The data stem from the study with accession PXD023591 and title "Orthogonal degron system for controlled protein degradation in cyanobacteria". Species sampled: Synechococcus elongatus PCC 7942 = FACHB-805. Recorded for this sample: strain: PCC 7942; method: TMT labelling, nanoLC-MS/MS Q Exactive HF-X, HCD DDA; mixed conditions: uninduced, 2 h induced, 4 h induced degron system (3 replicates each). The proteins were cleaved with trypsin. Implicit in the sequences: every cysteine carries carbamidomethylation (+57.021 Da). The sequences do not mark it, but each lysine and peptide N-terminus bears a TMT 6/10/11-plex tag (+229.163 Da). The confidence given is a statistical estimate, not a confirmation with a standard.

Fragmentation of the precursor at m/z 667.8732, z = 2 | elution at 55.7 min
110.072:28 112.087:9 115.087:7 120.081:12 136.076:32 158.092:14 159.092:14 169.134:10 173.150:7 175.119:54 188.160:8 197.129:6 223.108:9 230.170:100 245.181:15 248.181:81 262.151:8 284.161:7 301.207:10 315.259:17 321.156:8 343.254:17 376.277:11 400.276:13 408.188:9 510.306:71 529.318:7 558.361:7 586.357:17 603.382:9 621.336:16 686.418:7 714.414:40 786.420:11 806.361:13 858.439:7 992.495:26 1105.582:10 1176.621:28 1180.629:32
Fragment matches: R-NH3 immonium = 112.087, Y immonium = 136.076, y1-NH3+ = 158.092, W immonium = 159.092, y1+ = 175.119, tag ion = 230.170, int PVS = 284.161, a1+ = 315.259, y2-NH3+ = 321.156, b1+ = 343.254, b2+ = 400.276, y3-NH3+ = 408.188, a3+ = 558.361, b3+ = 586.357, y5+ = 621.336, a4+ = 686.418, b4+ = 714.414, y8+ = 992.495
Interpretation: LGWQPVSYR
Estimated confidence: confident
Alternatives: none found
PTMs: only the fixed ones
Calculated mass: 1333.7346 Da
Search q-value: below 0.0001
Source protein: Putative OxPP cycle protein OpcA (opcA, Q54709)
Position in protein: 313-321